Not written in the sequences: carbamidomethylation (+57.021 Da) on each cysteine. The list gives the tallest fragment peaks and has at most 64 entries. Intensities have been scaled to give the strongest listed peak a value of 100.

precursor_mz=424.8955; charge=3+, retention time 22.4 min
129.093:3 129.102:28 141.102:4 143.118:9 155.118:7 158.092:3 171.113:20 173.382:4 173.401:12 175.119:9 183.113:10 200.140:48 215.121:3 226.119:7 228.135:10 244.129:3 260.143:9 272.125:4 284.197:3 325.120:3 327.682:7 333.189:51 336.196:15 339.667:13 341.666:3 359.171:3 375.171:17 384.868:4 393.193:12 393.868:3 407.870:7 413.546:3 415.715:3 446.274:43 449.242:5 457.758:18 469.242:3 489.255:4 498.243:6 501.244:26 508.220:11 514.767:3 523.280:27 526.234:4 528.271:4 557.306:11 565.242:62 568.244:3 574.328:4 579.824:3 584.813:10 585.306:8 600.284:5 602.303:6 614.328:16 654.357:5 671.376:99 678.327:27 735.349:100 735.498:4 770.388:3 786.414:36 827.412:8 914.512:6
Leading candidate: NLMKDPQIGTR (confidence 99%)
Elemental formula: C53H93N17O17S
Calculated mass: 1271.6656 Da
Matched intensity: 51%
Backbone bonds with an ion: 9 of 10
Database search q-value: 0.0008
Protein: Pyruvate dehydrogenase E1 component (aceE, A0A0D8FY29)
Taxon: Ferrimicrobium acidiphilum
Peaks accounted for: 158.092 [y1-NH3+] | 175.119 [y1+] | 200.140 [a2+] | 226.119 [internal PQ] | 228.135 [b2+] | 244.129 [internal KD] | 260.143 [internal MK] | 327.682 [y6-NH3++] | 333.189 [y3+] | 336.196 [y6++] | 341.666 [b6-NH3++] | 359.171 [b3+] | 375.171 [internal MKD] | 446.274 [y4+] | 449.242 [y8-NH3++] | 457.758 [y8++] | 469.242 [internal KDPQ] | 514.767 [y9-NH3++] | 523.280 [y9++] | 557.306 [y5-NH3+] | 574.328 [y5+] | 579.824 [y10++] | 602.303 [b5+] | 654.357 [y6-NH3+] | 671.376 [y6+] | 786.414 [y7+] | 827.412 [b7+] | 914.512 [y8+]
Apparently also in the isolation window: IGLGDAM(ox)R, 2+, precursor 424.72. Ions: 171.113 [b2+] | 284.197 [b3+] | 393.193 [y3+] | 508.220 [y4+] | 565.242 [y5+] | 678.327 [y6+] | 735.349 [y7+]

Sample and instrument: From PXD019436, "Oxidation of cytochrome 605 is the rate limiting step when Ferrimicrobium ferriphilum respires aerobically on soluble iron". Species: Ferrimicrobium acidiphilum DSM 19497. Sample details: run type: fraction series; strain: DSM 19497; material: cells; fraction: basic reverse phase fraction 07. Proteins were cut into peptides with trypsin. Instrument: Orbitrap Fusion; fragmentation: HCD.